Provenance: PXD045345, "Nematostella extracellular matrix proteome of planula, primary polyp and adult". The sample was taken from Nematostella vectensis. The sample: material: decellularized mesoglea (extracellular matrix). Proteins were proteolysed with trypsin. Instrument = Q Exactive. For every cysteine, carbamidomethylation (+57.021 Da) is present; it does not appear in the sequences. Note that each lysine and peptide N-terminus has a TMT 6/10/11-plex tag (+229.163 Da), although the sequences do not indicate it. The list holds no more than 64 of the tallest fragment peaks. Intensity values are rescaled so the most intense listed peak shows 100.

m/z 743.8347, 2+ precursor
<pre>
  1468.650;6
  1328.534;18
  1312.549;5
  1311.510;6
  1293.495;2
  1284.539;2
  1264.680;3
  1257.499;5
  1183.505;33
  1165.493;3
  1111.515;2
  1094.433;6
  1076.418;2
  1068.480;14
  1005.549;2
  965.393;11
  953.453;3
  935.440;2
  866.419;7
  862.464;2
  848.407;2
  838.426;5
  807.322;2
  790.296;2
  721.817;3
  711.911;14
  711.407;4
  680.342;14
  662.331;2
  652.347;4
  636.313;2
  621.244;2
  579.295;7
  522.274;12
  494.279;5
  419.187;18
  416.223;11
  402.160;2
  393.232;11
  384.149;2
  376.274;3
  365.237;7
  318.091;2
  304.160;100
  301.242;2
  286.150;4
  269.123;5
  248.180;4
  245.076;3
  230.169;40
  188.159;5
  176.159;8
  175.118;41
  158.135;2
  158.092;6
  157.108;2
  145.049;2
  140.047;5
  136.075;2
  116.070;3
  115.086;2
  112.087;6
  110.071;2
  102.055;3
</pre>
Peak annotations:
m/z 175.118: y_1
m/z 304.160: y_2
m/z 419.187: y_3
m/z 621.244: y_5
m/z 807.322: y_6
m/z 965.393: y_8
m/z 1094.433: y_9
m/z 393.232: b_1
m/z 522.274: b_2
m/z 579.295: b_3
m/z 680.342: b_4
m/z 866.419: b_5
m/z 953.453: b_6
m/z 1068.480: b_7
m/z 1183.505: b_8
m/z 1312.549: b_9
m/z 157.108: y_1-H2O
m/z 158.092: y_1-NH3
m/z 286.150: y_2-H2O
m/z 402.160: y_3-NH3
m/z 790.296: y_6-NH3
m/z 1076.418: y_9-H2O
m/z 662.331: b_4-H2O
m/z 848.407: b_5-H2O
m/z 935.440: b_6-H2O
m/z 1165.493: b_8-H2O
m/z 365.237: a_1
m/z 494.279: a_2
m/z 652.347: a_4
m/z 838.426: a_5
m/z 245.076: internal-DE
m/z 318.091: internal-SDD
m/z 102.055: imm. E
m/z 112.087: imm. R-NH3
m/z 136.075: imm. Y
m/z 230.169: whole tag
Possible sequences:
1. YEGTWSDDER (confidence 0.99)
Calculated monoisotopic mass: 1485.6575 Da
Taxon: Nematostella vectensis
Observed mass: 1485.655 Da